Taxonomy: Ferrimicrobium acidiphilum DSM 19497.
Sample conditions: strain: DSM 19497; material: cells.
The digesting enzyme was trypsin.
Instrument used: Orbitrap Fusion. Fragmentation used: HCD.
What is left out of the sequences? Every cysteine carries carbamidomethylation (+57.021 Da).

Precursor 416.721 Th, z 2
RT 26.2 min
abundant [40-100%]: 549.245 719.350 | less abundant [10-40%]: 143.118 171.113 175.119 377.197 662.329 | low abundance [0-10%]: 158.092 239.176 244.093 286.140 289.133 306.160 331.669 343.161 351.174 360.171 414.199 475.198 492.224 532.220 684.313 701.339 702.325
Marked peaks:
175.119: y1
306.160: y2
377.197: y3
492.224: y4
549.245: y5
662.329: y6
331.669: y6²⁺
719.350: y7
171.113: b2
158.092: y1-NH3
289.133: y2-NH3
360.171: y3-NH3
475.198: y4-NH3
532.220: y5-NH3
701.339: y7-H2O
702.325: y7-NH3
351.174: y7-H2O²⁺
143.118: a2
244.093: int. GDA
286.140: int. LGD
343.161: int. GLGD
Suggested sequence: IGLGDAMR
Confidence: 0.99
Modified residues: none; Chemical formula: C34H61N11O11S; Calculated monoisotopic mass: 831.4273 Da; Bond coverage: 7 of 7; Protein match: ATP-binding protein (FEAC_18530, A0A0D8FTV0); Protein's organism: Ferrimicrobium acidiphilum; Precursor neutral mass: 831.427 Da